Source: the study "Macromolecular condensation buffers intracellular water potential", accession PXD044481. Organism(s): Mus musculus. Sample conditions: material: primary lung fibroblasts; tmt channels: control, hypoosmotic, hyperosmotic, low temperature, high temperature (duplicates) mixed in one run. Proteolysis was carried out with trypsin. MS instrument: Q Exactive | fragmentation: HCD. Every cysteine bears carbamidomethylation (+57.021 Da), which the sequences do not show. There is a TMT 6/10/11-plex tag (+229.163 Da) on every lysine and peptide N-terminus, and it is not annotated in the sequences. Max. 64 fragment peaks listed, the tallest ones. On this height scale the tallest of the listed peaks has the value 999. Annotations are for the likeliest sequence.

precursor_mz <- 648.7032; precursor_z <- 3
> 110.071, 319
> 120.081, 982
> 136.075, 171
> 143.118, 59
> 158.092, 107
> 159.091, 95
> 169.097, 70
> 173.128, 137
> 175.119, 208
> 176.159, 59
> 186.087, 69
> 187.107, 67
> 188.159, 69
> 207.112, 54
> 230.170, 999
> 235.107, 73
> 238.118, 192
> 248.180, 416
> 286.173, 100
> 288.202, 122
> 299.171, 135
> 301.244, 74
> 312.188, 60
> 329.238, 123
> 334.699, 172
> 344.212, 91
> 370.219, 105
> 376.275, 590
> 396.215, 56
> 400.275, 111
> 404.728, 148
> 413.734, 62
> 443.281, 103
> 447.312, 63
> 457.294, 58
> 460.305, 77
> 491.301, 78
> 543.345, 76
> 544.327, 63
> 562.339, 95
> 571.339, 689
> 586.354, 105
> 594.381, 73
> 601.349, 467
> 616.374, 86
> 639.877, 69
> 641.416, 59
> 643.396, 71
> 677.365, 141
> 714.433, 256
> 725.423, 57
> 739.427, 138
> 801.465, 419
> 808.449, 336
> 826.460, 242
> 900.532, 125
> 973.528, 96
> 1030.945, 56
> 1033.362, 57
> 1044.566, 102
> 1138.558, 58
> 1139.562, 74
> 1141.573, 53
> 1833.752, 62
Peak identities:
- 376.275: y1
- 447.312: y2
- 601.349: y4
- 714.433: y5
- 801.465: y6
- 900.532: y7
- 329.238: b1
- 443.281: b2
- 571.339: b3
- 739.427: b5
- 826.460: b6
- 973.528: b7
- 1044.566: b8
- 301.244: a1
- 543.345: a3
- 169.097: internal-PA
- 187.107: internal-VS
- 207.112: internal-SF-CO
- 235.107: internal-SF
- 120.081: imm. F
- 230.170: cleaved tag
Putative IDs:
* VNQPASFAVSLN(-17.03)GAK (confidence 0.70)